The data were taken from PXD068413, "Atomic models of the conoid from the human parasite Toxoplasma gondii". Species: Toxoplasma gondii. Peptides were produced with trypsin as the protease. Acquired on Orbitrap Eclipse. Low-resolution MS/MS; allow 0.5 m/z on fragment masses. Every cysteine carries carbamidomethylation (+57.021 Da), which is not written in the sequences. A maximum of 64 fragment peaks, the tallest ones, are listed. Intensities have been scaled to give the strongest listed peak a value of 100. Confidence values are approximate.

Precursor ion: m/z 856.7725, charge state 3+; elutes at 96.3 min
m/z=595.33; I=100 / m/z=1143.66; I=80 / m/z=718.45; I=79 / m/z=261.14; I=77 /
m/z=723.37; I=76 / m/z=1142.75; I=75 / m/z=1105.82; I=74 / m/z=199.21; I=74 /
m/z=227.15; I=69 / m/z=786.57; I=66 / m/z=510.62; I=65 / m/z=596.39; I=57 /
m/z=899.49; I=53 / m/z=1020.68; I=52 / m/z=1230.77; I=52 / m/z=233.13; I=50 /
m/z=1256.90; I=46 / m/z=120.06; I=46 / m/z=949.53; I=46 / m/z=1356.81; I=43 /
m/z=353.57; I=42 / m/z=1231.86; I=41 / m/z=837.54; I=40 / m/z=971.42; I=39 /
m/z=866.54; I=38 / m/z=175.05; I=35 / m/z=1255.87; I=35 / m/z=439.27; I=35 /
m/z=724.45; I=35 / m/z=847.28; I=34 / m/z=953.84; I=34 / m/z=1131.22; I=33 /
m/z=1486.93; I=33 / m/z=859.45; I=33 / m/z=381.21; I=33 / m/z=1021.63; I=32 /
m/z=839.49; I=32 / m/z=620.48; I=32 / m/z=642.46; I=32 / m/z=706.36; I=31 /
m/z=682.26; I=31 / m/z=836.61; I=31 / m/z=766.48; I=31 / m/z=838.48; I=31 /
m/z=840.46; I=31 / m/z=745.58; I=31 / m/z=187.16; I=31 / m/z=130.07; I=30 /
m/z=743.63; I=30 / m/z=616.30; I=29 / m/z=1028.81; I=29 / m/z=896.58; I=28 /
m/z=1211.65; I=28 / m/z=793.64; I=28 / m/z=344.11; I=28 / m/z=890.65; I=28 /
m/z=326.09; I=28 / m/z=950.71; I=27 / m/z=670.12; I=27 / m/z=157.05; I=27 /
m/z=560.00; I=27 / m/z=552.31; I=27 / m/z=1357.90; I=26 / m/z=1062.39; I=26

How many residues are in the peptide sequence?
A total of 22 residues.

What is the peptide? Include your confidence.
LFVSDM(+15.99)QTVDADPLAIIQPWHR
Assignment confidence: 99%
Competing matches: none in contention

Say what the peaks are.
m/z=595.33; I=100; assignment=y_4 / m/z=1143.66; I=80; assignment=none / m/z=718.45; I=79; assignment=b_13^2 / m/z=261.14; I=77; assignment=b_2 /
m/z=723.37; I=76; assignment=y_5 / m/z=1142.75; I=75; assignment=none / m/z=1105.82; I=74; assignment=none / m/z=199.21; I=74; assignment=none /
m/z=227.15; I=69; assignment=none / m/z=786.57; I=66; assignment=none / m/z=510.62; I=65; assignment=none / m/z=596.39; I=57; assignment=none /
m/z=899.49; I=53; assignment=none / m/z=1020.68; I=52; assignment=y_8 / m/z=1230.77; I=52; assignment=y_10 / m/z=233.13; I=50; assignment=a_2 /
m/z=1256.90; I=46; assignment=none / m/z=120.06; I=46; assignment=imm(F) / m/z=949.53; I=46; assignment=y_7 / m/z=1356.81; I=43; assignment=none /
m/z=353.57; I=42; assignment=none / m/z=1231.86; I=41; assignment=y_10 M+1 / m/z=837.54; I=40; assignment=b_7 / m/z=971.42; I=39; assignment=none /
m/z=866.54; I=38; assignment=y_15^2 / m/z=175.05; I=35; assignment=y_1 / m/z=1255.87; I=35; assignment=none / m/z=439.27; I=35; assignment=none /
m/z=724.45; I=35; assignment=y_5 M+1 / m/z=847.28; I=34; assignment=none / m/z=953.84; I=34; assignment=none / m/z=1131.22; I=33; assignment=none /
m/z=1486.93; I=33; assignment=none / m/z=859.45; I=33; assignment=none / m/z=381.21; I=33; assignment=none / m/z=1021.63; I=32; assignment=y_8 M+1 /
m/z=839.49; I=32; assignment=none / m/z=620.48; I=32; assignment=none / m/z=642.46; I=32; assignment=none / m/z=706.36; I=31; assignment=none /
m/z=682.26; I=31; assignment=none / m/z=836.61; I=31; assignment=y_6 / m/z=766.48; I=31; assignment=y_13^2 / m/z=838.48; I=31; assignment=none /
m/z=840.46; I=31; assignment=none / m/z=745.58; I=31; assignment=none / m/z=187.16; I=31; assignment=none / m/z=130.07; I=30; assignment=none /
m/z=743.63; I=30; assignment=none / m/z=616.30; I=29; assignment=none / m/z=1028.81; I=29; assignment=none / m/z=896.58; I=28; assignment=none /
m/z=1211.65; I=28; assignment=none / m/z=793.64; I=28; assignment=none / m/z=344.11; I=28; assignment=none / m/z=890.65; I=28; assignment=none /
m/z=326.09; I=28; assignment=none / m/z=950.71; I=27; assignment=y_7 M+1 / m/z=670.12; I=27; assignment=b_12^2 or y_17^3 / m/z=157.05; I=27; assignment=y_1-18 or y_2^2 /
m/z=560.00; I=27; assignment=none / m/z=552.31; I=27; assignment=none / m/z=1357.90; I=26; assignment=none / m/z=1062.39; I=26; assignment=none